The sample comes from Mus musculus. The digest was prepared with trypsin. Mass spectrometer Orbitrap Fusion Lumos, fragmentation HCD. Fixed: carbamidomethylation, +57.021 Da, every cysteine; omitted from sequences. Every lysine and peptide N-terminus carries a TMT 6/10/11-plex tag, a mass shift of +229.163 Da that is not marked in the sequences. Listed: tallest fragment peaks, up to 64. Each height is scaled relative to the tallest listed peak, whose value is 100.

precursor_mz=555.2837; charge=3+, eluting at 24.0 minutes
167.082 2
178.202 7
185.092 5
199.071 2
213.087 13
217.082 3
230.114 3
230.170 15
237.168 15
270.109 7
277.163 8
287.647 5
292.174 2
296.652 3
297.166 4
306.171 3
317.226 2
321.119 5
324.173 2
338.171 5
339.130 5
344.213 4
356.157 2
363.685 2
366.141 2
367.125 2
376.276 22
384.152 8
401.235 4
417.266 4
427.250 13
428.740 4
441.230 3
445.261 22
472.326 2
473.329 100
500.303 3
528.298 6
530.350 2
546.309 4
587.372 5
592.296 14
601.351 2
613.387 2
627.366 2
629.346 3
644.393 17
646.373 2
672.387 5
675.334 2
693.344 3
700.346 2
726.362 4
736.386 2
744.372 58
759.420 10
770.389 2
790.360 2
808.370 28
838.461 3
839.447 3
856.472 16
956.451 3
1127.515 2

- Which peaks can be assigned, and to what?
  376.276 -> y1 +K; 473.329 -> y2 +P; 237.168 -> y2^2; 587.372 -> y3 +N; 644.393 -> y4 +G; 759.420 -> y5 +D; 856.472 -> y6 +P; 428.740 -> y6^2; 344.213 -> b2 +GG; 445.261 -> b3 +T; 592.296 -> b4 +M[Oxidation]; 693.344 -> b5 +T; 808.370 -> b6 +D; 627.366 -> y4-NH3; 838.461 -> y6-H2O; 839.447 -> y6-NH3; 427.250 -> b3-H2O; 528.298 -> b4-CH4SO; 629.346 -> b5-CH4SO; 675.334 -> b5-H2O; 744.372 -> b6-CH4SO; 790.360 -> b6-H2O; 956.451 -> b8-CH4SO; 1127.515 -> b10-CH4SO; 417.266 -> a3; 185.092 -> internal DP-CO; 199.071 -> internal TD-H2O; 213.087 -> internal DP; 217.082 -> internal TD; 270.109 -> internal PDG; 384.152 -> internal PDGN; 230.170 -> whole tag

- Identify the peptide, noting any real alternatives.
  * GGTM[Oxidation]TDPDGNPK, very high, 99%

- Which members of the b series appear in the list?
  b2, b3, b4, b5 and b6.